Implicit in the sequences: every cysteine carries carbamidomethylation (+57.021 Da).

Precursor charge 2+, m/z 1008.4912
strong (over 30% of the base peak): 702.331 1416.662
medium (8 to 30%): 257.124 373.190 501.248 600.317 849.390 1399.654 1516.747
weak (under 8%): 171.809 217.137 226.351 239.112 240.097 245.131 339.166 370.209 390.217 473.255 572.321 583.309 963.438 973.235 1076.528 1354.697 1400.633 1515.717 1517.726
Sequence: MLQQVPENINFPAEEEK
Probability correct: 99%
Alternatives: none found
Modifications: none | Cleavages seen: 8 of 16 | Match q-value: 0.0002 | Order not shown by the fragments: M1-L2, P6-N8, P12-K17
Identified fragments: 702.331 y6; 849.390 y7 +F; 963.438 y8 +N; 1076.528 y9 +I; 1416.662 y12 +PEN; 1515.717 y13 +V; 245.131 b2 +ML; 373.190 b3 +Q; 501.248 b4 +Q; 600.317 b5 +V; 217.137 a2; 473.255 a4; 572.321 a5; 257.124 QQ internal; 370.209 LQQ internal

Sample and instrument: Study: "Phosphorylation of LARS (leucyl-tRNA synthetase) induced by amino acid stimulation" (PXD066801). The sample was obtained from Homo sapiens. Sample details: strain: HEK293T; material: cells; genotype: overexpression of FLAG-tagged LARS; extract: anti-FLAG affinity purification, in-gel digest of LARS band. Protein cleavage by trypsin. Instrument: Orbitrap Eclipse.